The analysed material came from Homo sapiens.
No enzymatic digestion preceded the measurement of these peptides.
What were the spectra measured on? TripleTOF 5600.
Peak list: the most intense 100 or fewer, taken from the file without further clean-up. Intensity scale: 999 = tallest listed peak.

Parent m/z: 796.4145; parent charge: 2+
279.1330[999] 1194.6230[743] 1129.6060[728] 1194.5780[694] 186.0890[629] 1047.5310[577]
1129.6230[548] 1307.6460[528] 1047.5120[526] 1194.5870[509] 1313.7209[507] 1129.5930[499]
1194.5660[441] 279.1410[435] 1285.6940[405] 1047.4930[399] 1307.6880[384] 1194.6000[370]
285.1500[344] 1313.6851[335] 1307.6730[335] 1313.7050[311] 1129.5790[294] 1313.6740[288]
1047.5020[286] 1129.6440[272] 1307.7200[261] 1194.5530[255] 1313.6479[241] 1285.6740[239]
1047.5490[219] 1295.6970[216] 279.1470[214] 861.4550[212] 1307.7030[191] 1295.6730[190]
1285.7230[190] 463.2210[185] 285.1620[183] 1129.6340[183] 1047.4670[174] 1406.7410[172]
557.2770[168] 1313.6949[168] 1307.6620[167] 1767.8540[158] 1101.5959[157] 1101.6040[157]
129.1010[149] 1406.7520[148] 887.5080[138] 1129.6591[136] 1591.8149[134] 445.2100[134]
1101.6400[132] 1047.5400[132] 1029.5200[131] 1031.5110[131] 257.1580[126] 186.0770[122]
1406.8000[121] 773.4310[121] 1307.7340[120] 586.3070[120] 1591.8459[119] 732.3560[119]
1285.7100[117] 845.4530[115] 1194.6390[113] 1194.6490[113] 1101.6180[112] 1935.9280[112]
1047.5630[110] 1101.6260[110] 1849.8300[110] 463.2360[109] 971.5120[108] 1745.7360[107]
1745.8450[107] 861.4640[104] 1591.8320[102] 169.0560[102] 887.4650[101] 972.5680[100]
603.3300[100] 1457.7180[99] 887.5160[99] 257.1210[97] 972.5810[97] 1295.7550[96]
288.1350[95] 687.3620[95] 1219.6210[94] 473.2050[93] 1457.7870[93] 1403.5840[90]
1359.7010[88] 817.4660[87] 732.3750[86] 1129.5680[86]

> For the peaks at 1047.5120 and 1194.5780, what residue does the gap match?
The step is 147.0660; phenylalanine (F) has residue mass 147.0684 and matches it.

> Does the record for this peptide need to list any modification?
No, none to report.

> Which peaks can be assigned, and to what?
279.1330 is y2+, 463.2210 is y4+, 861.4550 is y7+, 1047.5120 is y9+, 1194.5780 is y10+, 1307.6620 is y11+, 1406.7410 is y12+, 186.0890 is b2+, 285.1500 is b3+, 887.4650 is b8+, 1129.6060 is b10+, 1313.6851 is b12+, 445.2100 is y4-H2O+, 1029.5200 is y9-H2O+, 169.0560 is b2-NH3+, 1295.6730 is b12-H2O+, 257.1580 is a3+, 1101.6040 is a10+, 1285.6940 is a12+, 1591.8149 is precursor+

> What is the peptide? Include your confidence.
  GQVLFGERIEPSPY, very strong, 99%

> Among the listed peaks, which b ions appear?
b2, b3, b8, b10 and b12.

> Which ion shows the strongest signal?
m/z 279.1330 is assigned as y2+, that is, the last 2 residues (PY), charge 1+.

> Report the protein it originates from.
Transmembrane 9 superfamily member 2 (TM9SF2, Q99805), residues 97 to 110.

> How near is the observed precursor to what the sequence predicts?
The theoretical value, m/z 796.4094, yields a relative error of +6.4 ppm.